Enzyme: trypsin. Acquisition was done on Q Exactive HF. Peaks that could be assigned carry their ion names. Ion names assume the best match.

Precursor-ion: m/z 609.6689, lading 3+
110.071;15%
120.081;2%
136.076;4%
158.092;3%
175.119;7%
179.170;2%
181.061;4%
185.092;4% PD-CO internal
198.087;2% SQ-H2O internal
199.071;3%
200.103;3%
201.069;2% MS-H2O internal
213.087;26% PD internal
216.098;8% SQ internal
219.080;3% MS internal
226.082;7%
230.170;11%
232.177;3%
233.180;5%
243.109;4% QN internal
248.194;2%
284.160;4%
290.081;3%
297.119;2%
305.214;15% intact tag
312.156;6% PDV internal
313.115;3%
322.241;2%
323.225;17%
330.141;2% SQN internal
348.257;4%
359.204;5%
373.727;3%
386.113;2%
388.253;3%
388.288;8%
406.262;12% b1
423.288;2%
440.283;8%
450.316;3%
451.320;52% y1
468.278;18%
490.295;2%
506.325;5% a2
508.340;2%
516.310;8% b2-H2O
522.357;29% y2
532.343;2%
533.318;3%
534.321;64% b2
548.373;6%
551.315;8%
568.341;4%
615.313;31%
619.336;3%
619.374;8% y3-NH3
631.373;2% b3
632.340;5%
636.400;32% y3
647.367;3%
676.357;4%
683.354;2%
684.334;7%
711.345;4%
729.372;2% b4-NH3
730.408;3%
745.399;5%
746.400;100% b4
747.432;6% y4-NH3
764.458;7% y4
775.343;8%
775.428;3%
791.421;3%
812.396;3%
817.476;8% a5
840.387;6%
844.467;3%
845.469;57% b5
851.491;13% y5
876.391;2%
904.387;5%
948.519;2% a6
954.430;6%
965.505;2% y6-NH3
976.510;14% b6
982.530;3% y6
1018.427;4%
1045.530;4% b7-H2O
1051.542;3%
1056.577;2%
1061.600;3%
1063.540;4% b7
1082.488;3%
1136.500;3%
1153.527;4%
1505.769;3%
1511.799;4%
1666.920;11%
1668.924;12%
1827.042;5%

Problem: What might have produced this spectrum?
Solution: [TMTpro]-TQPDVMSQNAK[TMTpro]
Posterior probability: 99%

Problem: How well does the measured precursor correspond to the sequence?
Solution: Calculation gives m/z 609.6691, hence an error of -0.3 ppm.

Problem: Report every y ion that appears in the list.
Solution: y1, y2, y3, y4, y5 and y6.

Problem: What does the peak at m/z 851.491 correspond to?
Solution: What appears at m/z 851.491 is y5, namely the last 5 residues (SQNAK), charge 1+.

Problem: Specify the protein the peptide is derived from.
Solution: Serine/threonine-protein kinase SMG1 (Smg1, A0A8I6GK52), residues 3547 to 3557 (shared; other genes: 1).